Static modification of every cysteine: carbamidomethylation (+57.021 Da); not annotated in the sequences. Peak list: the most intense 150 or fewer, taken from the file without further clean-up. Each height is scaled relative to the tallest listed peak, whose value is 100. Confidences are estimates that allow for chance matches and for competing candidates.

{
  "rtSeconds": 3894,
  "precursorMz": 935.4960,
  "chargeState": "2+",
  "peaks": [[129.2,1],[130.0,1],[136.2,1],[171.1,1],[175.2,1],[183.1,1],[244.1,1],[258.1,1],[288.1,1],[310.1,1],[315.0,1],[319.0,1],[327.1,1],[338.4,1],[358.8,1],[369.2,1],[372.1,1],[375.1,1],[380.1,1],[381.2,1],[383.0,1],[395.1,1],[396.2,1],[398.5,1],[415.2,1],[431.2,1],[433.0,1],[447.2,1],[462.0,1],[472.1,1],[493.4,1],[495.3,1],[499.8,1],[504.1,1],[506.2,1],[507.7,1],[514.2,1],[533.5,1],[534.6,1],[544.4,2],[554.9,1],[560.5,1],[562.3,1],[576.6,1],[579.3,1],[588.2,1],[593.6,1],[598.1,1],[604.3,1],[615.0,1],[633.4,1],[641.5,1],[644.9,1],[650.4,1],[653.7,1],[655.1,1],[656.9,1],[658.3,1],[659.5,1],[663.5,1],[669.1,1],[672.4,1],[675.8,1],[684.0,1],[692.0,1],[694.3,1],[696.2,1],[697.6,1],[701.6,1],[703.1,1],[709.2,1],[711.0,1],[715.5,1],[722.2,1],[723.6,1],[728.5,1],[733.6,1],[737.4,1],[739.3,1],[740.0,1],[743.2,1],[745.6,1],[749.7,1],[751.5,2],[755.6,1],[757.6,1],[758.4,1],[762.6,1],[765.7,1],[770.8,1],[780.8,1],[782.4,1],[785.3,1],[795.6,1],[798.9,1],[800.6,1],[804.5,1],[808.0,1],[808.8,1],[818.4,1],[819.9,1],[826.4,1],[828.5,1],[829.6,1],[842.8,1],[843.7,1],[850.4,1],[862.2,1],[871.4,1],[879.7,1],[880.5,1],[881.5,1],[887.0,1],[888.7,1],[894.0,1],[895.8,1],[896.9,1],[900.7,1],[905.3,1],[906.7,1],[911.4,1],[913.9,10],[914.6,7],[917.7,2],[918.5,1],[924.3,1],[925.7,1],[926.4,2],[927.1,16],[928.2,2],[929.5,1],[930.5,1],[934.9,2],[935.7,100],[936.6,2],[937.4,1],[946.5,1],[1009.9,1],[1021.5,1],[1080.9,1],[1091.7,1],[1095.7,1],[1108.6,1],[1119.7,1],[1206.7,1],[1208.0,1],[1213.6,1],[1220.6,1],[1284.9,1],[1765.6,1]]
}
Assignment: (+43.01)-ASGIAYRVEETPPPIAR, low
Ion assignments: 136.2 (imm. Y); 175.2 (y1); 372.1 (b4); 415.2 (a5); 588.2 (b6-H2O); 650.4 (y6); 751.5 (y7); 880.5 (y8); 926.4 (precursor-H2O++); 1108.6 (y10); 1220.6 (b11)

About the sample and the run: Sample organism: Methylorubrum extorquens PA1. Sample conditions: strain: PA1; material: bacterial cells; setting: in planta (Arabidopsis thaliana phyllosphere). Proteolytic enzyme: trypsin. Spectra were acquired by HCD fragmentation; the instrument was Orbitrap Fusion. Fragment tolerance: 0.5 m/z.